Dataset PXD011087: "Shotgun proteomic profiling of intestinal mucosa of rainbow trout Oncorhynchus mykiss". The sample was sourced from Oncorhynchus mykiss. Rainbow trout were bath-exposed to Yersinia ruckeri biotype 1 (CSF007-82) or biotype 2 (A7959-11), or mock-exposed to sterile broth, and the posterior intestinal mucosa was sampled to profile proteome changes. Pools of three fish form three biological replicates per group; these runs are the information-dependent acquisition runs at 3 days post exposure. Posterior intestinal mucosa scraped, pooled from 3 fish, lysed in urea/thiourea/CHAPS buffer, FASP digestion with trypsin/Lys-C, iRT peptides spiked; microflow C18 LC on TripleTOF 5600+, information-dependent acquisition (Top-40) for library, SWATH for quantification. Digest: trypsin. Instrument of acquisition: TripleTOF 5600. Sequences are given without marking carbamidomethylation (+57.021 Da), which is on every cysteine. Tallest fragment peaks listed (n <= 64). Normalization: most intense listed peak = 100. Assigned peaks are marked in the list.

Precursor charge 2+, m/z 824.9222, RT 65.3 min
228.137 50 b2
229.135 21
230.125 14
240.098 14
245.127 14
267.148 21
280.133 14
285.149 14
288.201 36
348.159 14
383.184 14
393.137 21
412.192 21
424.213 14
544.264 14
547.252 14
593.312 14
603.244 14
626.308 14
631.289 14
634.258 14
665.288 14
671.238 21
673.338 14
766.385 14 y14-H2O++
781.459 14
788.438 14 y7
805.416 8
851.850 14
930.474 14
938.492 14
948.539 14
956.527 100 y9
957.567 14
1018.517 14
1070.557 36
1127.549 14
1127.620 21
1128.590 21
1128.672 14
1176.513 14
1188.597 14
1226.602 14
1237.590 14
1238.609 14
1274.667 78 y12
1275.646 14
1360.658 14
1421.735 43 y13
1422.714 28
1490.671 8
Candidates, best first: {"VQFFGNPAENIGSIR": "90%"}
PTMs: none
Formula: C74H113N21O22
Precursor error: -4.3 ppm
Bonds covered: 4 of 14